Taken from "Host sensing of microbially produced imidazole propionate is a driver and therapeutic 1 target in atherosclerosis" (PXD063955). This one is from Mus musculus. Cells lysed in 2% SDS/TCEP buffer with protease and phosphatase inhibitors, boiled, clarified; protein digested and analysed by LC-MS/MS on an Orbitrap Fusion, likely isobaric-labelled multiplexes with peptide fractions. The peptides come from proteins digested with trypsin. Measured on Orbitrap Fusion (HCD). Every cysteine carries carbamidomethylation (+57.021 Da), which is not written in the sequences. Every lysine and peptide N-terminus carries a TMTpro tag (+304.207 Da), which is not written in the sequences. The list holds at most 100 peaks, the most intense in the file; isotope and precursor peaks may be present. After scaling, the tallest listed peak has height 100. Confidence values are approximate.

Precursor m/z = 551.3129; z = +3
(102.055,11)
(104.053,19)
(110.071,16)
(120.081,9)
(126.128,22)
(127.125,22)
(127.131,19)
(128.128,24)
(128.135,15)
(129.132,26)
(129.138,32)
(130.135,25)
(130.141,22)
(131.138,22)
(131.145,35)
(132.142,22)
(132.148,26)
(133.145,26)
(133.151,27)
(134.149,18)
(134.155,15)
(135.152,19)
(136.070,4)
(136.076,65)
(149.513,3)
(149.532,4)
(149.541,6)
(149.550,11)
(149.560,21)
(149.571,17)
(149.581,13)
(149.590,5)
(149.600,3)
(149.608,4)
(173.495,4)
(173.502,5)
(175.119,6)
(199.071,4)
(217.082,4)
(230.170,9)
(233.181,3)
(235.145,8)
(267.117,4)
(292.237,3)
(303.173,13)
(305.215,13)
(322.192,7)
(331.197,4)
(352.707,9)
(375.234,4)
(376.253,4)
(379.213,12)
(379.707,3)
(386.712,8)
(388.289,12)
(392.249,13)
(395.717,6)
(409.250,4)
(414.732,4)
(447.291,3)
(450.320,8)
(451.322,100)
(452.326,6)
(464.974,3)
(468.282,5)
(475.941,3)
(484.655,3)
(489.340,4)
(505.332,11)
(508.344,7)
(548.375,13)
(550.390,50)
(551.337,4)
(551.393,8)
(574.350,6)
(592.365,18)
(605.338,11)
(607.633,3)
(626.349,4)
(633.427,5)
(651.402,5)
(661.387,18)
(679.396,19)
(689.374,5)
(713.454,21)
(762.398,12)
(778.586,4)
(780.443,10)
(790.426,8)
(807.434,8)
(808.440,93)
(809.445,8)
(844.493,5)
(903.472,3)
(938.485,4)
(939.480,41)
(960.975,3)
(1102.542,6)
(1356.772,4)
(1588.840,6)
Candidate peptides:
1) SLSSEMYVK 0.99
Modifications: only the fixed ones
Monoisotopic mass: 1650.9148 Da
Explained intensity: 68%
Cleavages seen: 8 of 8
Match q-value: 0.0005
From protein: Coagulation factor V (F5, O88783)
Position in protein: 2102-2110
Neutral mass: 1650.917 Da
Residues whose order the peaks leave open: none
Fragment matches:
102.06 imm. E
104.05 imm. M
126.13 reporter ion
127.13 reporter ion
127.13 reporter ion
128.13 reporter ion
128.14 reporter ion
129.13 reporter ion
129.14 reporter ion
130.14 reporter ion
130.14 reporter ion
131.14 reporter ion
131.15 reporter ion
132.14 reporter ion
132.15 reporter ion
133.15 reporter ion
133.15 reporter ion
134.15 reporter ion
134.16 reporter ion
135.15 reporter ion
136.08 imm. Y
199.07 int. SE-H2O
217.08 int. SE
305.22 cleaved tag
392.25 b1+
451.32 y1+
452.33 y1+ isotope
505.33 b2+
574.35 b3-H2O+
592.37 b3+
651.40 a4+
661.39 b4-H2O+
679.40 b4+
713.45 y3+
780.44 a5+
790.43 b5-H2O+
808.44 b5+
809.45 b5+ isotope
844.49 y4+
939.48 b6+
1102.54 b7+